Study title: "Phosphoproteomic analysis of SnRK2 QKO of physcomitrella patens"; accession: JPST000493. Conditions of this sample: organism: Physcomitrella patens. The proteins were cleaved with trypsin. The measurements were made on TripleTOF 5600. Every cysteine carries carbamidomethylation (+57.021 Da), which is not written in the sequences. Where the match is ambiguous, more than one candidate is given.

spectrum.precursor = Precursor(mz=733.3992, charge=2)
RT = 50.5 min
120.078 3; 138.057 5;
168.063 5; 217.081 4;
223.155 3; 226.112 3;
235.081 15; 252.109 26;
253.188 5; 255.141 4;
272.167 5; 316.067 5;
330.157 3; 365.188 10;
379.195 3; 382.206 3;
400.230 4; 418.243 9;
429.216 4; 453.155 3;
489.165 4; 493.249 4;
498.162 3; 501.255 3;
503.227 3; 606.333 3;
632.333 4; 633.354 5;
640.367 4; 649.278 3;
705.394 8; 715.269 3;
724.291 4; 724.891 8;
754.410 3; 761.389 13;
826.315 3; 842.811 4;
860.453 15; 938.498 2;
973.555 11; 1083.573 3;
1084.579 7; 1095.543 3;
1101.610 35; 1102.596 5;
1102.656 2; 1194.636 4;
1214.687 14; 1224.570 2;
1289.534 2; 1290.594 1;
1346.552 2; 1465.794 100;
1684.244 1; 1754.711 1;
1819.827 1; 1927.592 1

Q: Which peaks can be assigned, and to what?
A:
y2 +PR 272.167
y7 761.389
y8 +V 860.453
y9 +L 973.555
y10 +Q 1101.610
y11 +L 1214.687
b2 +NH 252.109
b3 +L 365.188
b4 +Q 493.249
b5 +L 606.333
b6 +V 705.394
b10 1095.543
b11 +V 1194.636
y2-NH3 255.141
y10-H2O 1083.573
y10-NH3 1084.579
b2-NH3 235.081
parent-NH3++ 724.891
imm. F 120.078

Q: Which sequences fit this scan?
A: NHLQLVEGFGVPR, confident

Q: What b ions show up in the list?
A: b2, b3, b4, b5, b6, b10 and b11.

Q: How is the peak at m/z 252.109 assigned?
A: The peak at m/z 252.109 is the ion b2, which here means the first 2 residues (NH), charge 1+.